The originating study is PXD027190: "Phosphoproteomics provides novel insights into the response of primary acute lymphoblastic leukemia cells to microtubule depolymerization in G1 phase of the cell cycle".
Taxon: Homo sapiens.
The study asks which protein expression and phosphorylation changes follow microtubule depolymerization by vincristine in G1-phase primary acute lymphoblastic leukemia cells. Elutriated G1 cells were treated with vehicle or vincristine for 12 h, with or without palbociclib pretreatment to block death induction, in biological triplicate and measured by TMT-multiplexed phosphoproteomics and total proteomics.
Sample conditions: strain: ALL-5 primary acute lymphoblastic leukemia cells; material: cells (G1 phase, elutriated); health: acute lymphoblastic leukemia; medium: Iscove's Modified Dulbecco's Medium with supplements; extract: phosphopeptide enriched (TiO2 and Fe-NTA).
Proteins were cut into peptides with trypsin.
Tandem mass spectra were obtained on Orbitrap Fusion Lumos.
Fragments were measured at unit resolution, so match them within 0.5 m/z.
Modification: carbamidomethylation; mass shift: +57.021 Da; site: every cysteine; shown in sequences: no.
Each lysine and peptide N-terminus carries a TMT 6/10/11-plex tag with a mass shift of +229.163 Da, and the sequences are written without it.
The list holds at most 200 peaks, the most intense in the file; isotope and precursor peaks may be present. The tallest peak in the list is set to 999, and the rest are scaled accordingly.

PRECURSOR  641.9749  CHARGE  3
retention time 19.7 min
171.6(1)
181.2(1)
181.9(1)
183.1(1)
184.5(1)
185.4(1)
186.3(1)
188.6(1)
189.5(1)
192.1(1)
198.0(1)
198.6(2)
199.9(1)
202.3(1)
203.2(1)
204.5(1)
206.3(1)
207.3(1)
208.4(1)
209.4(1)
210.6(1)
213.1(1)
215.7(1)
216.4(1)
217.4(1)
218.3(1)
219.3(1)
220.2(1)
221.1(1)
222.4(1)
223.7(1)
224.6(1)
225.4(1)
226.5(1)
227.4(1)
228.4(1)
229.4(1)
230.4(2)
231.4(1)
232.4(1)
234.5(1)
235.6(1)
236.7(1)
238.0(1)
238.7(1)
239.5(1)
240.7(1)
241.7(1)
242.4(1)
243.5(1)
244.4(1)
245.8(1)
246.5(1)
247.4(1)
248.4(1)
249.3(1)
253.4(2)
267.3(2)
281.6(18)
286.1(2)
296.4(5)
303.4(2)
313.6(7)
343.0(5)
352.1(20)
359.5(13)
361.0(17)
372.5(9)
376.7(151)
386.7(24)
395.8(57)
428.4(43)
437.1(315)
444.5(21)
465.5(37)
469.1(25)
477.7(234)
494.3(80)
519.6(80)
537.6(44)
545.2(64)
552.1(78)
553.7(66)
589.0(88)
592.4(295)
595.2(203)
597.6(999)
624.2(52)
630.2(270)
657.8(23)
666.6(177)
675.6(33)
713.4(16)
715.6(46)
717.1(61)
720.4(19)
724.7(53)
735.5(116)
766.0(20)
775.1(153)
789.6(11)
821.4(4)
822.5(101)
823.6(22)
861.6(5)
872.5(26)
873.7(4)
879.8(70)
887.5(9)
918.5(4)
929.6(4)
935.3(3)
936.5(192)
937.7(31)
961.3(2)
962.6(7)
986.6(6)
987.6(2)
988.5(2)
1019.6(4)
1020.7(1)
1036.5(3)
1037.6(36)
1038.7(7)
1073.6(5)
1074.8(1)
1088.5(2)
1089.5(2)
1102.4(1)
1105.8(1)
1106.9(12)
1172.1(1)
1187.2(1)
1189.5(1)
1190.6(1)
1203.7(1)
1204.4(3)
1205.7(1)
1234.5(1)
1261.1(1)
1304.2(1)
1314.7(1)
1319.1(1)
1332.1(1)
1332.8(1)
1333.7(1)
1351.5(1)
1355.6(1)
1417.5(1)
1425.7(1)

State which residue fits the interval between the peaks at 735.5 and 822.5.
A difference of 87.0 is observed; it matches serine (S), residue mass 87.0.

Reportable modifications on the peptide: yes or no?
The answer is yes: phosphorylation on S9.

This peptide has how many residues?
The peptide is 13 residues long.

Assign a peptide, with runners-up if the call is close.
{"EQTFSGGTS(+79.97)QDTK": "98%"}

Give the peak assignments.
376.7 y1 +K, 477.7 y2 +T, 592.4 y3 +D, 444.5 y5^2 +S(+79.97)Q, 552.1 y8^2 +GGT, 595.2 y9^2 +S, 735.5 b4, 822.5 b5 +S, 936.5 b7 +GG, 469.1 b7^2, 1037.6 b8 +T, 519.6 b8^2, 724.7 b11^2 +S(+79.97)QD, 775.1 b12^2 +T, 657.8 b10-H2O^2, 675.6 b11-H3PO4^2, 715.6 b11-H2O^2, 823.6 b5 13C, 937.7 b7 13C, 1038.7 b8 13C

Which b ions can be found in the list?
b4, b5, b7, b8, b11 and b12.

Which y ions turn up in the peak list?
y1, y2, y3, y5, y8 and y9.

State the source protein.
Thyroid hormone receptor-associated protein 3 (THRAP3, Q9Y2W1), residues 203 to 215.

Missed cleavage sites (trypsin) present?
Count: 0.